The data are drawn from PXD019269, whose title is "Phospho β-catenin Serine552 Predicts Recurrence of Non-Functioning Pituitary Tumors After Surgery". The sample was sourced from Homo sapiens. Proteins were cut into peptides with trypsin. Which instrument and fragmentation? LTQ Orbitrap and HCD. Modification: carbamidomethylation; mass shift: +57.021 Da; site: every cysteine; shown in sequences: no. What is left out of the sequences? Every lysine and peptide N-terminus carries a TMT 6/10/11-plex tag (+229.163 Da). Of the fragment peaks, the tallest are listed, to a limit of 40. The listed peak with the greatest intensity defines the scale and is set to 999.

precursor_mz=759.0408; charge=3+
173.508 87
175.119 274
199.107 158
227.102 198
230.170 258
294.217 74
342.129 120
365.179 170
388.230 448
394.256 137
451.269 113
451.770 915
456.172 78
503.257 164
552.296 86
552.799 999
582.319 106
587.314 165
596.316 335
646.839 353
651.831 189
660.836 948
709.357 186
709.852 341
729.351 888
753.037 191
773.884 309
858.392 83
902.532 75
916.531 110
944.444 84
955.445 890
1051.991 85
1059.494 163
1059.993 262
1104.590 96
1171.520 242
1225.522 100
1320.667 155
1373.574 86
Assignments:
ion	m/z
y1	175.119
y3	388.230
y4	503.257
y6	729.351
y6^2	365.179
y7	858.392
y8	955.445
y10	1171.520
y12	1373.574
b1^2	294.217
b3^2	394.256
b4	902.532
b4^2	451.770
b6	1104.590
b6^2	552.799
b7^2	596.316
b8	1320.667
b8^2	660.836
b9^2	709.357
b10^2	773.884
b13^2	944.444
b7-H2O^2	587.314
b8-H2O^2	651.831
precursor-H2O^3	753.037
internal-EP-CO	199.107
internal-EP	227.102
internal-PED	342.129
internal-PEDN	456.172
intact tag	230.170
Suggested sequence: KAEDSDSEPEPEDNVR (0.99)
Modified residues: only the fixed ones | Chemical formula: C88[13C]8H153N23[15N]2O38 | Calculated mass: 2274.1017 Da | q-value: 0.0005 | Protein match: 5'-3' exoribonuclease 2 (XRN2, Q9H0D6) | Protein positions: 495-510 | Protein's organism: Homo sapiens | Stretches of unproven order: A2-E3, S5-D6, P11-E12, N14-V15